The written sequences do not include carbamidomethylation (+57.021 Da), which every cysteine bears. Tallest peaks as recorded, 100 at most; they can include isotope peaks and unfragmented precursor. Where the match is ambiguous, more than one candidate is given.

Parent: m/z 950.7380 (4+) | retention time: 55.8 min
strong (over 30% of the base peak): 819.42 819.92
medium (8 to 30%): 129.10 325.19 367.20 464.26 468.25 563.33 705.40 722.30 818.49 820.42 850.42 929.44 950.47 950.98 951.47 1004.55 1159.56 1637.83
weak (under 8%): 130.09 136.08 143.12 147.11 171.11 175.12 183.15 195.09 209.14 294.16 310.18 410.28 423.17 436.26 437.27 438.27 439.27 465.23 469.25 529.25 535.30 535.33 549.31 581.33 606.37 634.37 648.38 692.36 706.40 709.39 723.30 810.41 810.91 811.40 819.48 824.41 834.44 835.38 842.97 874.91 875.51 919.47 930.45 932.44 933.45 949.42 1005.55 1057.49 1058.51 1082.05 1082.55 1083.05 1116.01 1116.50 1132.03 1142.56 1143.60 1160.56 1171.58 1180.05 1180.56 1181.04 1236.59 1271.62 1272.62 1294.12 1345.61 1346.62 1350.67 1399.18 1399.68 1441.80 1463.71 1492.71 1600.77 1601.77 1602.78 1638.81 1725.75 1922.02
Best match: GIVGHVAALGEPLNIKDAYEDPRFNAEVDQITGYK (99%)
Modified residues: none; Chemical formula: C170H263N45O54; Precursor mass error: +0.3 ppm; Share of listed intensity explained: 68%; Cleavages seen: 20 of 34; Neutral mass: 3798.923 Da; Residues whose order the peaks leave open: G1-I2, V3-H5, P12-N14, A18-D21, P22-V28
Peak annotations: 129.10 -> y1-H2O, 130.09 -> y1-NH3, 136.08 -> Imm-Y, 143.12 -> a2, 147.11 -> y1, 171.11 -> b2, 195.09 -> GH internal, 294.16 -> VGH internal, 310.18 -> y2, 325.19 -> PLN internal, 367.20 -> y3, 436.26 -> a5, 437.27 -> a5 13C, 438.27 -> PLNI internal, 464.26 -> b5, 468.25 -> y4, 469.25 -> y4 13C, 535.33 -> a6, 563.33 -> b6, 581.33 -> y5, 606.37 -> a7, 634.37 -> b7, 692.36 -> y6-NH3, 705.40 -> b8, 706.40 -> b8 13C, 709.39 -> y6, 810.41 -> y14-H2O²⁺, 810.91 -> y14-NH3²⁺, 811.40 -> y14-NH3²⁺ 13C, 818.49 -> b9, 819.42 -> y14²⁺, 819.48 -> b9 13C, 819.92 -> y14²⁺ 13C, 820.42 -> y14²⁺ 13C2, 824.41 -> y7, 842.97 -> b17²⁺, 875.51 -> b10, 932.44 -> y16-H2O²⁺, 1004.55 -> b11, 1005.55 -> b11 13C, 1058.51 -> y18²⁺, 1082.05 -> b21²⁺, 1082.55 -> b21²⁺ 13C, 1083.05 -> b21²⁺ 13C2, 1116.01 -> y19²⁺, 1116.50 -> y19²⁺ 13C, 1180.05 -> y20²⁺, 1180.56 -> y20²⁺ 13C, 1236.59 -> y21²⁺, 1441.80 -> b15, 1637.83 -> y14

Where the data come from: organism=Homo sapiens. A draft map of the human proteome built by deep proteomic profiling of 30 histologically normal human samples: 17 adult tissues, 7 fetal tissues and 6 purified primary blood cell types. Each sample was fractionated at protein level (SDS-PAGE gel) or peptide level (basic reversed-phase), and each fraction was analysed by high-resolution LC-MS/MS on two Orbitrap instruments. Sample conditions: clinical group: histologically normal; time: fetal; material: testis; extract: basic reversed-phase peptide fractionation; method: basic reversed-phase fractionation, LTQ Orbitrap Elite; fraction: 26. Proteolytic enzyme: trypsin. The peptide ions were fragmented by HCD.